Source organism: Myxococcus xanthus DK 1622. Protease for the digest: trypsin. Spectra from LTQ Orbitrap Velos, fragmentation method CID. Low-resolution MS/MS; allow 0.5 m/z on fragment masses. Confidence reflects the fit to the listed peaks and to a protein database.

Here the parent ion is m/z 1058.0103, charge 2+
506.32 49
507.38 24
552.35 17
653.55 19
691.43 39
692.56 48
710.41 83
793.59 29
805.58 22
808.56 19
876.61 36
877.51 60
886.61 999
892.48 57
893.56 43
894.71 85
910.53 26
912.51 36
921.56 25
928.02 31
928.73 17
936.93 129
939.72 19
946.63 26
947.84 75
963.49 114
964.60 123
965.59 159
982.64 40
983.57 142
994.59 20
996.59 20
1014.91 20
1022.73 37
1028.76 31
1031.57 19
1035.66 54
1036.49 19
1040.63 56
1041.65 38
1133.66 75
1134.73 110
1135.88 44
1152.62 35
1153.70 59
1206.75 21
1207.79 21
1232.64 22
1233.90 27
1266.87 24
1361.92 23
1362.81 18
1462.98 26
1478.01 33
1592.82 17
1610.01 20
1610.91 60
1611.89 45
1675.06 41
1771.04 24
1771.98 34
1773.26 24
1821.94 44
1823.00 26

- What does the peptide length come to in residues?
  The peptide has 20 residues.

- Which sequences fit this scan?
  * GWTPPNTEVAVASNGQPDFK (99%)

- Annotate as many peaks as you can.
  965.59 [b9-NH3+], 936.93 [y18++], 964.60 [b9-H2O+], 963.49 [y9+], 1134.73 [b11-H2O+], 1133.66 [y11+], 892.48 [y8+], 1035.66 [b10-H2O+], 506.32 [y4+], 1821.94 [b18+], 1135.88 [b11-H2O+ isotope], 982.64 [b9+], 691.43 [y6+], 1152.62 [b11+], 1823.00 [b18+ isotope], 1771.04 [y17+], 805.58 [y7+], 1232.64 [y12+], 1206.75 [b12-NH3+], 1592.82 [b16-NH3+]

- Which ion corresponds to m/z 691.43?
  The annotation at m/z 691.43 is y6+, which stands for the last 6 residues (GQPDFK), charge 1+.

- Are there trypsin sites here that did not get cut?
  None.